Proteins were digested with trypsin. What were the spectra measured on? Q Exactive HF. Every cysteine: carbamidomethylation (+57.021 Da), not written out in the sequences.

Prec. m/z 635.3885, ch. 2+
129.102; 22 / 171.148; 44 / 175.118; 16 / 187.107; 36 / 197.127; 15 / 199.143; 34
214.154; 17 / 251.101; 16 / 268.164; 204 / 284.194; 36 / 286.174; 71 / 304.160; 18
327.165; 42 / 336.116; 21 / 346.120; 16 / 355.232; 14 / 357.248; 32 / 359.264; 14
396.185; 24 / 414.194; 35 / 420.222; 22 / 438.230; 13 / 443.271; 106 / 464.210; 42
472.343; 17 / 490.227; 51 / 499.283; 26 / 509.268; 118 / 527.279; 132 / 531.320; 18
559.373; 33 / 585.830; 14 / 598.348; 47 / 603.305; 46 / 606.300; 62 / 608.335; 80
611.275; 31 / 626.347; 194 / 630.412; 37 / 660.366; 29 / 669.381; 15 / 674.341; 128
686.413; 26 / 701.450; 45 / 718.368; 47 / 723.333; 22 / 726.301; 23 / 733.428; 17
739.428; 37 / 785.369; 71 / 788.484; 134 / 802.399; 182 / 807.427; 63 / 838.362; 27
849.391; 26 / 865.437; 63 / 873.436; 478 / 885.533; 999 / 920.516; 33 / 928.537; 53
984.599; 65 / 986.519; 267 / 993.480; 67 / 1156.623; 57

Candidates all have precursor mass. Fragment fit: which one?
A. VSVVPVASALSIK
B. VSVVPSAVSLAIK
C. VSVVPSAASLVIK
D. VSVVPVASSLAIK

It's C: VSVVPSAASLVIK. Matching b and y ions: 7 for A, 9 for B, 11 for C and 7 for D.

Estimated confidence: almost certain
Peak identities: [(129.102, "y1-H2O"), (187.107, "b2"), (268.164, "b3-H2O"), (286.174, "b3"), (327.165, "internal PSAA"), (359.264, "y3"), (414.194, "internal PSAAS"), (443.271, "y9(2+)"), (472.343, "y4"), (527.279, "internal PSAASL"), (559.373, "y5"), (630.412, "y6"), (701.450, "y7"), (788.484, "y8"), (885.533, "y9"), (984.599, "y10")]
Probably co-isolated: LGIIAQALGEER (2+, m/z 635.36): y1 175.118, b3 284.194, y2 304.160, y5 603.305, y6 674.341, y7 802.399, y8 873.436, y9 986.519, y11 1156.623